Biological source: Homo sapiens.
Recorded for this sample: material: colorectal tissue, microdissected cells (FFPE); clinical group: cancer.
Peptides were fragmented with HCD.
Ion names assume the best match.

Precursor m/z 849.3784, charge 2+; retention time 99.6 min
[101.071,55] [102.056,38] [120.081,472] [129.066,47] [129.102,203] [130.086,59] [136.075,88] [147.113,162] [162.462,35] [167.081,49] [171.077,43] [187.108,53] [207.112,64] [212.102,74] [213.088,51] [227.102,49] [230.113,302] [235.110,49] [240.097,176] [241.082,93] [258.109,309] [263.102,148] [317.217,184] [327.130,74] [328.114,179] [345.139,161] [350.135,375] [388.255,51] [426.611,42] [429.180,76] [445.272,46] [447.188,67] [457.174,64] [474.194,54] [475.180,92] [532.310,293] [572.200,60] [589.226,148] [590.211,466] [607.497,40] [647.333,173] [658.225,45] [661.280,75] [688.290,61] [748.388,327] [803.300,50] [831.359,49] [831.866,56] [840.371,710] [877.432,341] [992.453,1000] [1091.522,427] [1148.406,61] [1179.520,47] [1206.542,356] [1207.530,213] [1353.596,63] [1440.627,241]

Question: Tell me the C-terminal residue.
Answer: Lysine, symbol K.

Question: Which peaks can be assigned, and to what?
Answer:
- a1, 101.071
- immonium E, 102.056
- immonium F, 120.081
- internal GA, 129.066
- y1-H2O, 129.102
- y1-NH3, 130.086
- y1, 147.113
- internal SF-CO, 207.112
- a2, 230.113
- internal SF, 235.110
- b2-H2O, 240.097
- b2-NH3, 241.082
- b2, 258.109
- internal FD, 263.102
- y3, 317.217
- b3-H2O, 327.130
- b3-NH3, 328.114
- b3, 345.139
- internal SFD, 350.135
- y4, 388.255
- y5, 445.272
- b4-H2O, 474.194
- b4-NH3, 475.180
- y6, 532.310
- b5-H2O, 589.226
- b5-NH3, 590.211
- y7, 647.333
- b6-H2O, 688.290
- y8, 748.388
- precursor-H2O++, 840.371
- y9, 877.432
- y10, 992.453
- y11, 1091.522
- y12, 1206.542
- y13, 1353.596
- y14, 1440.627

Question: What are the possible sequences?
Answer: QESFDVDETDSGAGLK - very high